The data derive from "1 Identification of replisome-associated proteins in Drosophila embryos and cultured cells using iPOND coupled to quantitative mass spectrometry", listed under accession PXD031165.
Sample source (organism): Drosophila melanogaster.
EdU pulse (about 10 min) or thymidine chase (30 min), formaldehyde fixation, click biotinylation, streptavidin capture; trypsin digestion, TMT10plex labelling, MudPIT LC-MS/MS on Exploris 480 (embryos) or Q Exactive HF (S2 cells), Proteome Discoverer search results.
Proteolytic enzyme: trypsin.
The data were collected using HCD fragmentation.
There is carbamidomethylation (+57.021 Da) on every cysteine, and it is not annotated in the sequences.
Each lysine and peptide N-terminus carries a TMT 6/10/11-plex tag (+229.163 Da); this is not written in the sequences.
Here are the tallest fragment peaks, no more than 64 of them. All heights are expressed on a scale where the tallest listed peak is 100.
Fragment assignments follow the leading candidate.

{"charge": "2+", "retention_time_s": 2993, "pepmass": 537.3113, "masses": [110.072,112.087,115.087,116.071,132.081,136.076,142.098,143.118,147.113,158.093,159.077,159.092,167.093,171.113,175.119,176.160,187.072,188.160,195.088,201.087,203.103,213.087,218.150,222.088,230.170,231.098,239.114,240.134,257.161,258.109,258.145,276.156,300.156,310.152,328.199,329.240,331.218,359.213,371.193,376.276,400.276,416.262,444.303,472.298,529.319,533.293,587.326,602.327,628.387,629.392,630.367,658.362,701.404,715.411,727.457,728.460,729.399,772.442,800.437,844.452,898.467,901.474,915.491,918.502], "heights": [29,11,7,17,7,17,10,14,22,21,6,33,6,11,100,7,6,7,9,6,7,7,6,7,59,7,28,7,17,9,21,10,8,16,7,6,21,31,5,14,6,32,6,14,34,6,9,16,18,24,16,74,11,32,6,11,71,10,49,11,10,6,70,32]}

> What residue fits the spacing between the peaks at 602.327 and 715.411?
The separation is 113.084, consistent with leucine or isoleucine (L/I) at residue mass 113.084.

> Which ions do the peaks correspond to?
175.119 -> y1; 416.262 -> y4; 602.327 -> y6; 715.411 -> y7; 359.213 -> b1; 472.298 -> b2; 529.319 -> b3; 658.362 -> b4; 729.399 -> b5; 800.437 -> b6; 158.093 -> y1-NH3; 257.161 -> y2-NH3; 328.199 -> y3-NH3; 331.218 -> a1; 444.303 -> a2; 630.367 -> a4; 701.404 -> a5; 772.442 -> a6; 143.118 -> int LG-CO; 159.077 -> int GE-CO; 171.113 -> int LG; 187.072 -> int GE; 201.087 -> int EA; 258.109 -> int GEA; 300.156 -> int LGE; 371.193 -> int LGEA; 112.087 -> immonium R-NH3; 230.170 -> cleaved tag

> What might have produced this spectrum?
ELGEAAVR (very strong)

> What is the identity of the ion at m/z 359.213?
m/z 359.213 is b1: the first residue (E), charge 1+.